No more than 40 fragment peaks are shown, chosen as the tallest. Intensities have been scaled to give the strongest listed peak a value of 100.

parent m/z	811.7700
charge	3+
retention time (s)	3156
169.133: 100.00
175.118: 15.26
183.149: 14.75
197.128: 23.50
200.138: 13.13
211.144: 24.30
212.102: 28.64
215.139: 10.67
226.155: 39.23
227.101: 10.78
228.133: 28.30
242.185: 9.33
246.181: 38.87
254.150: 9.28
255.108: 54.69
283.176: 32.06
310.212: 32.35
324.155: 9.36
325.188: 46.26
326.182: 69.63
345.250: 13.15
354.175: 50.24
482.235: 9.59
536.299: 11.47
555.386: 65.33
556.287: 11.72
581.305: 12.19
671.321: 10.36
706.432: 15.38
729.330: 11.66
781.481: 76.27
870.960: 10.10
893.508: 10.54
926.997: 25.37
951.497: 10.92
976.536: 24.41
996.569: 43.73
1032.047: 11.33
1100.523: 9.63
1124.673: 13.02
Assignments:
m/z 169.133: int PV-CO
m/z 183.149: int PL-CO
m/z 197.128: int PV
m/z 200.138: int VQ-CO
m/z 211.144: int PL
m/z 227.101: int PE
m/z 228.133: int VQ
m/z 242.185: int LK
m/z 246.181: y2
m/z 254.150: int GPV
m/z 255.108: b3
m/z 310.212: int PLV
m/z 324.155: int PEP
m/z 325.188: int PVQ
m/z 326.182: a4
m/z 345.250: y3
m/z 354.175: b4
m/z 482.235: b5
m/z 555.386: y5
m/z 581.305: b6
m/z 781.481: y7
m/z 926.997: y16²⁺
m/z 976.536: y17²⁺
m/z 996.569: y9
m/z 1032.047: y18-NH3²⁺
m/z 1124.673: y10
Call: [Carbamyl]-GGPVQVLEDEELKSQPEPLVVK
Assignment confidence: 90%
Alternatives: none close
Precursor error: +3.4 ppm | Explained intensity: 78% | Observed mass: 2432.288 Da

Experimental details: Organism of origin: Homo sapiens. The sample: material: lung tissue; clinical group: lung squamous cell carcinoma tumor; method: label-free LC-MS/MS, Q Exactive, basic reversed-phase fractionation; fraction: bRPLC fraction 08. Proteolysis: trypsin. MS/MS fragmentation: HCD.